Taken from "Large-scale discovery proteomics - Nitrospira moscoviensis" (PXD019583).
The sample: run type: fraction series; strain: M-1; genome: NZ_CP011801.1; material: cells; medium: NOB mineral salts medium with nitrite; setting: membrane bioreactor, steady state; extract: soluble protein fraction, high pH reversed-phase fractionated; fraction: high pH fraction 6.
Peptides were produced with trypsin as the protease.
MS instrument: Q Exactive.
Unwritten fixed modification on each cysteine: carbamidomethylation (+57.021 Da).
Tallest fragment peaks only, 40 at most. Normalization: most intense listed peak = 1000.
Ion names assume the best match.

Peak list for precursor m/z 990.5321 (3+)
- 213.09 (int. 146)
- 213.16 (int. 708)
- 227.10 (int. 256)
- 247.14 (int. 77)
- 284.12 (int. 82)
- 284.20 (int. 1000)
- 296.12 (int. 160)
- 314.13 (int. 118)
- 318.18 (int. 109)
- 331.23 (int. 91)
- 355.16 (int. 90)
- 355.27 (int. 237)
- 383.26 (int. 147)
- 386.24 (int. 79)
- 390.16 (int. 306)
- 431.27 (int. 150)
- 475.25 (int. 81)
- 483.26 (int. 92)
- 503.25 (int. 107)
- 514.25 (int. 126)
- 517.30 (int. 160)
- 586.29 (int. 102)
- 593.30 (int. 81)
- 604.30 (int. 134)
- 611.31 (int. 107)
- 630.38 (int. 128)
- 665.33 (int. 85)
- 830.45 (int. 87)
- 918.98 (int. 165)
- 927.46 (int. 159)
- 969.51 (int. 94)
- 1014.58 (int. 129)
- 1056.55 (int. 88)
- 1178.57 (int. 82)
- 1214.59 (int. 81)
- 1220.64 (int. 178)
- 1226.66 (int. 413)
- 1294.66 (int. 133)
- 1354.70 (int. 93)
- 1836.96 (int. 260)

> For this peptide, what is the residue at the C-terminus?
Lysine (K).

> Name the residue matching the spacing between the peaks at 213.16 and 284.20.
Measured gap 71.04 versus residue mass 71.04: a match to alanine (A).

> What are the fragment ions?
331.23 y(3)+ | 517.30 y(5)+ | 630.38 y(6)+ | 830.45 y(8)+ | 1014.58 y(10)+ | 1226.66 y(12)+ | 1354.70 y(13)+ | 1836.96 y(17)+ | 918.98 y(17)++ | 969.51 y(18)++ | 1220.64 y(22)++ | 213.16 b(2)+ | 284.20 b(3)+ | 383.26 b(4)+ | 355.27 a(4)+ | 213.09 internal-PD | 227.10 internal-PE | 247.14 internal-VF | 284.12 internal-PDA | 318.18 internal-AVF | 355.16 internal-PEQ | 390.16 internal-PEY | 431.27 internal-LAVF | 475.25 internal-YLTP | 483.26 internal-PEQK | 503.25 internal-PEYL | 604.30 internal-PEYLT | 611.31 internal-PEQKQ

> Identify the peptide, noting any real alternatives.
- VLAVFPEYLTPEQKQPDALAELGELAK [very strong, 99%]

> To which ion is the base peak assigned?
m/z 284.20 corresponds to b(3)+, i.e. the first 3 residues (VLA), charge 1+.

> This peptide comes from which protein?
Isocitrate dehydrogenase [NADP] (idh, A0A0K2G8E9), residues 49 to 75.

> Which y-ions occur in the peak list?
y3, y5, y6, y8, y10, y12, y13, y17, y18 and y22.

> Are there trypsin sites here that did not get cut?
1, located after K14.